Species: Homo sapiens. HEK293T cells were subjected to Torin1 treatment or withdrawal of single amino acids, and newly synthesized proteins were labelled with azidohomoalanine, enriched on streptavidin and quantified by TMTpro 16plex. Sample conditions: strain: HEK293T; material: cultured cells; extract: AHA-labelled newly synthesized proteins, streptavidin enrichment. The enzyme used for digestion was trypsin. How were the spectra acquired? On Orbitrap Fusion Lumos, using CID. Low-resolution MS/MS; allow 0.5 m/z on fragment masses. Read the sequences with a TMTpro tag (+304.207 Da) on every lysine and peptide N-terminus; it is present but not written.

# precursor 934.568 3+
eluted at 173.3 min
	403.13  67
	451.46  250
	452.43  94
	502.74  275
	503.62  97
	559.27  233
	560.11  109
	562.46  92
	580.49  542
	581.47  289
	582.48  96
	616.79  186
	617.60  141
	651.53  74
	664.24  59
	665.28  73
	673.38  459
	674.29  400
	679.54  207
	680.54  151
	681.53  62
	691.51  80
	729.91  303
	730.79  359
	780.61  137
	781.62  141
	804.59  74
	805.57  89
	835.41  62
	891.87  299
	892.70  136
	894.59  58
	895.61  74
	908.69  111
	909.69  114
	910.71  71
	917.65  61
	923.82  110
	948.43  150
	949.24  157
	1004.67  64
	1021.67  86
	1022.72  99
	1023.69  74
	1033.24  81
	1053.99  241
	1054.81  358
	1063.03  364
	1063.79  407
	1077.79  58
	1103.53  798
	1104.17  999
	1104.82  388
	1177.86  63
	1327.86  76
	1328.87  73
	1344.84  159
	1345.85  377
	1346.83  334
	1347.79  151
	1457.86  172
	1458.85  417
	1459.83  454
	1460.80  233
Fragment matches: 451.46 (y1), 452.43 (y1 iso1), 562.46 (y2-H2O), 580.49 (y2), 679.54 (y3), 691.51 (b4), 729.91 (y10++ or b11++), 780.61 (y4), 804.59 (b5), 908.69 (y5), 1004.67 (y6-NH3), 1021.67 (y6), 1344.84 (y9 or b10), 1457.86 (b11 or y10)
Putative peptide: GDTLLQALDLLPLLIQTVEK
Chance of being right: 0.99
Could also be: -
Mods: only the fixed ones; Chemical formula: C116[13C]14H223N25[15N]4O37; Intensity explained: 18%; Bonds covered: 8 of 19